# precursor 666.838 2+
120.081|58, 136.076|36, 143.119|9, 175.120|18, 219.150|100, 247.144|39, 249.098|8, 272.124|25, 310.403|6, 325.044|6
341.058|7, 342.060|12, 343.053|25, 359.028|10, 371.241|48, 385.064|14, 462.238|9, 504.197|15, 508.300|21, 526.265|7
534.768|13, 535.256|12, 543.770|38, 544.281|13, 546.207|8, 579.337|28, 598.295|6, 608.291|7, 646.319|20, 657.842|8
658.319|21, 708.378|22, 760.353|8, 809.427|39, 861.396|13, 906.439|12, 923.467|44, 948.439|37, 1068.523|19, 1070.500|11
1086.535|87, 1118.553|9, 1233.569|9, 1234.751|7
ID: FVYNTEAHPVR [0.99]
Molecular formula: C61H89N17O17
Explained intensity: 69%
Cleavages seen: 8 of 10
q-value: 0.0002
Protein: Mannosyl-oligosaccharide alpha-1,2-mannosidase 1B (mns1B, Q2ULB2)
Protein positions: 497-507
Precursor neutral mass: 1331.661 Da
Stretches of unproven order: F1-V2, P9-V10
Assigned peaks: immonium F at 120.081 | immonium Y at 136.076 | y1 at 175.120 | a2 at 219.150 | b2 at 247.144 | y3 at 371.241 | y8++ at 462.238 | y4 at 508.300 | y9-H2O++ at 534.768 | y9-NH3++ at 535.256 | y9++ at 543.770 | y5 at 579.337 | precursor-NH3++ at 658.319 | y6 at 708.378 | y7 at 809.427 | y8-NH3 at 906.439 | y8 at 923.467 | y9-H2O at 1068.523 | y9 at 1086.535

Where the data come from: Species listed for the study: Lathyrus oleraceus and Aspergillus oryzae RIB40. The study asks how spore inoculum size affects solid-state fermentation of whole yellow pea by Aspergillus oryzae, grown for 7 days. Aqueous extracts of colonized peas from different inoculum sizes were compared by secretome proteomics, alongside enzyme assays, colonization, biomass loss and sporulation. Conditions of this sample: material: aqueous extract of colonized pea; time: 7 days; medium: whole yellow pea (solid-state fermentation). Peptides were produced with trypsin as the protease. Measurements were performed with Orbitrap Exploris 480 as the instrument.